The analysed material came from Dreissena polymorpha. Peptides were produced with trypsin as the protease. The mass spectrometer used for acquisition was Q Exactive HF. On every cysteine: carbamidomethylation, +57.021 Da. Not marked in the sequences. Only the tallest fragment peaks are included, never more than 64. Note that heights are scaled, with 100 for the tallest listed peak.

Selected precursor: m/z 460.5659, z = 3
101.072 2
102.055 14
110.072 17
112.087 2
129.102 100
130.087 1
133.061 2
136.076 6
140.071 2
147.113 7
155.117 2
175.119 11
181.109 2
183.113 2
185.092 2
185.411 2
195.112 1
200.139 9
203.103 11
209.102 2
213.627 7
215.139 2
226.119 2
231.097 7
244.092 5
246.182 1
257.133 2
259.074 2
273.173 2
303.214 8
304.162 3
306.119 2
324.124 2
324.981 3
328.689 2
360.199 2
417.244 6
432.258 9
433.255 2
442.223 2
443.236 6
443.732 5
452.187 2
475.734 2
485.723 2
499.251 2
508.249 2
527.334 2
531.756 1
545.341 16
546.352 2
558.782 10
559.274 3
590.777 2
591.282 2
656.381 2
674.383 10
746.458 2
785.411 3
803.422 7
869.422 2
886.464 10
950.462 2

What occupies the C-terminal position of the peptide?
Lysine (K).

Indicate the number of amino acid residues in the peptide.
Length: 11 residues.

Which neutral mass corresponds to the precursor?
In daltons, 1378.676, from (m/z − 1.00728) × 3.

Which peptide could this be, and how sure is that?
  AKTEM[Oxidation]EELERK, 0.99

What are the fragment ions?
y(1)	147.11
y(2)	303.21
y(3)	432.26
y(4)	545.34
y(4)++	273.17
y(5)	674.38
y(6)	803.42
y(7)	950.46
y(7)++	475.73
y(9)++	590.78
b(2)	200.14
y(1)-H2O	129.10
y(1)-NH3	130.09
y(4)-H2O	527.33
y(5)-H2O++	328.69
y(6)-H2O	785.41
y(7)-CH4SO	886.46
y(7)-CH4SO++	443.73
y(9)-CH4SO++	558.78
b(2)-NH3	183.11
Imm-E	102.06
Imm-R-NH3	112.09
y(9)++ M+1	591.28

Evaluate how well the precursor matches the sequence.
Calculated m/z: 460.5660; error: -0.3 ppm.

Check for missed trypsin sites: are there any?
Cleavage was missed after K2 and R10, for a total of 2.

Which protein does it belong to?
Myosin motor domain-containing protein (DPMN_026642, A0A9D4RDQ0), residues 764 to 774.

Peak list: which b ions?
b2.